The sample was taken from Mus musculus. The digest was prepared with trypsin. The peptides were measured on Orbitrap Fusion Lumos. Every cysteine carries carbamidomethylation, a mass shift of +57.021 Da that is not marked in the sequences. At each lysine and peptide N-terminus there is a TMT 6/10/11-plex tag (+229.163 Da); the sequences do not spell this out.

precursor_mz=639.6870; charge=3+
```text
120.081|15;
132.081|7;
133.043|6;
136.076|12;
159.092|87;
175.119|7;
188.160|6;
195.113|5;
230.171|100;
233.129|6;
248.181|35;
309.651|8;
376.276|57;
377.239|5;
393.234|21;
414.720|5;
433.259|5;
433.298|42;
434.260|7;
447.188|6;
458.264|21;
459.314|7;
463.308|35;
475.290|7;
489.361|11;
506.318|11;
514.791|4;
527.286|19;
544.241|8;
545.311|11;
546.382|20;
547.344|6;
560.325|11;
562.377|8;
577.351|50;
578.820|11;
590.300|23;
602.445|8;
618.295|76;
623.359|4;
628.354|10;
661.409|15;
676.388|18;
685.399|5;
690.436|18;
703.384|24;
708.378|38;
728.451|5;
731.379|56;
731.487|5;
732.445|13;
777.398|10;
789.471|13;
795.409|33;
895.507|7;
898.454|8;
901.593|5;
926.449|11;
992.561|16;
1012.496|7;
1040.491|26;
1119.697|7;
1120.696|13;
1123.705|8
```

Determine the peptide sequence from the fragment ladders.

At charge 3+, a precursor m/z of 639.6870 gives a neutral mass of 1916.039 Da.

The y ladder begins at 19.018 (water plus a proton) and is read from the C-terminus:
y1 376.276: +357.258 = K(+229.16)
y2 433.298: +57.022 = G
y3 546.382: +113.084 = L/I
y4 661.409: +115.027 = D
y5 732.445: +71.036 = A
y6 895.507: +163.062 = Y
y7 992.561: +97.054 = P
MH+ minus the last y ion: 924.49 = residues left unassigned

b series from the N-terminal end, starting value H+ (1.007):
b2 458.264: +457.257 = a gap that could be D + L/I, or E + V, or M + P, or N + N, after taking off the terminal +229.16
b3 618.295: +160.031 = C(+57.02)
b4 731.379: +113.084 = L/I

Between the cleavages of b 731.379 and y 992.561, by the precursor mass: 194.11 = maybe P + P

Together the steps give [457.257 Da]CL[194.11 Da]PYADLGK, with each open stretch written as its mass. L = Leu or Ile.

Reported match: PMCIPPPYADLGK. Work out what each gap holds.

(+229.16)-PM accounts for the 457.257 gap (calc. 457.256).
PP accounts for the 194.11 gap (calc. 194.106).
Its calculated mass is 1916.031 Da, and the precursor gives 1916.039.

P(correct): 99%
Interpreted peaks:
* 133.043 = imm C(cam)
* 136.076 = imm Y
* 230.171 = tag ion
* 376.276 = y1
* 433.298 = y2
* 447.188 = int PYAD
* 458.264 = b2
* 544.241 = int PPYAD
* 545.311 = y8^2
* 546.382 = y3
* 590.300 = a3
* 618.295 = b3
* 661.409 = y4
* 703.384 = a4
* 731.379 = b4
* 732.445 = y5
* 895.507 = y6
* 992.561 = y7